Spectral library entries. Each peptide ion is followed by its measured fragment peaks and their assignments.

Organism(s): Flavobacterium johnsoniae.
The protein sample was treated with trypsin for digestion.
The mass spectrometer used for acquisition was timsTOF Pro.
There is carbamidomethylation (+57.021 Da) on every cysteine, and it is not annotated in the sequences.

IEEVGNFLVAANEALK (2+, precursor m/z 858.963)
215.136	5% a2
235.144	4%
241.079	4%
243.132	7% b2
244.132	6%
244.139	6%
321.155	3%
358.157	20%
372.176	40% b3
386.162	5%
415.195	5%
429.197	4%
443.245	5% y4-NH3
460.272	9% y4
471.240	7% b4
472.251	5%
510.257	3% b5-H2O
511.214	3%
529.238	5%
529.272	3%
531.293	8%
533.242	4%
547.250	7%
574.317	17% y5
597.290	4%
598.323	5%
625.277	8% b6-NH3
627.310	5%
631.312	3%
633.326	3%
642.317	9% b6
645.352	27% y6
659.277	3%
669.313	4%
684.357	4%
703.326	3%
716.393	58% y7
759.371	5%
771.365	7% b7-H2O
772.349	16% b7-NH3
789.381	4% b7
798.415	6%
802.416	6% y15++
815.461	49% y8
885.436	7% b8-NH3
902.465	9% b8
904.451	3%
923.426	26%
928.547	48% y9
966.472	3%
984.511	12% b9-NH3
1001.534	5% b9
1075.617	25% y10
1093.904	3%
1189.658	8% y11
1213.650	6%
1246.677	46% y12
1315.654	5%
1345.742	19% y13
1474.799	16% y14
1698.903	10%
1715.832	6%
1716.918	100% parent
1720.370	18%
Confidence: 0.99

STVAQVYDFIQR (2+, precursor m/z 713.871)
249.161	14%
270.146	16% b3-H2O
286.143	18%
315.165	9%
316.566	3%
323.179	11%
360.202	18%
377.216	14%
387.224	13%
411.233	13%
413.233	14%
435.167	12%
443.134	19%
466.236	23%
488.252	16%
506.206	17%
535.274	4%
552.777	22%
560.203	9%
563.321	17% y4
564.333	13%
569.291	12% b6-NH3
579.324	16%
586.316	5% b6
588.327	7%
589.330	12%
639.318	11%
678.361	12% y5
683.816	3%
685.328	16%
688.333	19%
695.827	18%
705.366	9% parent-NH3++
707.311	11%
707.812	21%
719.262	16%
738.353	11%
760.299	11%
767.411	9%
792.391	14%
803.332	13%
803.354	7%
806.440	8%
818.424	10%
837.405	12%
841.418	94% y6
938.439	10%
940.491	47% y7
942.436	12%
959.954	16%
994.445	10% b9-NH3
1047.527	15%
1068.543	21% y8
1069.572	12%
1074.560	8%
1100.649	6%
1125.585	12%
1139.601	18% y9
1176.577	8%
1238.638	8% y10
1297.629	8%
1426.681	100%
Confidence: 0.99

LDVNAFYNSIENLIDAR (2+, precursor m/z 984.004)
246.155	3% y2
247.158	3%
282.139	3%
329.116	4%
329.146	4% internal DVN
334.171	3%
342.176	4%
353.216	3%
361.177	4% y3
415.199	3%
427.216	3%
432.224	5% internal VNAF
442.228	5% b4
467.268	3%
474.263	6% y4
475.278	3%
484.250	3%
495.254	3% b5-H2O
496.240	7% b5-NH3
513.198	3%
513.267	17% b5
547.254	4%
551.266	3%
561.264	2%
632.338	2% a6
633.334	3%
642.260	3%
655.314	5%
655.344	4%
660.328	4% b6
661.284	3%
661.346	13%
693.348	3%
701.393	10% y6
702.338	4%
711.313	3%
727.879	3% y12++
773.428	3%
795.399	3%
812.437	3% y7-H2O
826.435	2%
830.436	10% y7
855.376	3%
863.416	3%
871.415	2%
898.429	2%
927.948	4%
939.460	4%
943.530	4% y8
1006.465	3% b9-H2O
1012.548	2% y9-H2O
1016.533	3%
1025.477	5%
1030.550	14% y9
1144.568	4%
1144.601	14% y10
1258.732	3%
1307.673	8% y11
1309.644	4%
1454.741	7% y12
1456.684	3%
1948.949	25%
1966.985	100% parent
1968.998	50%
Confidence: 0.90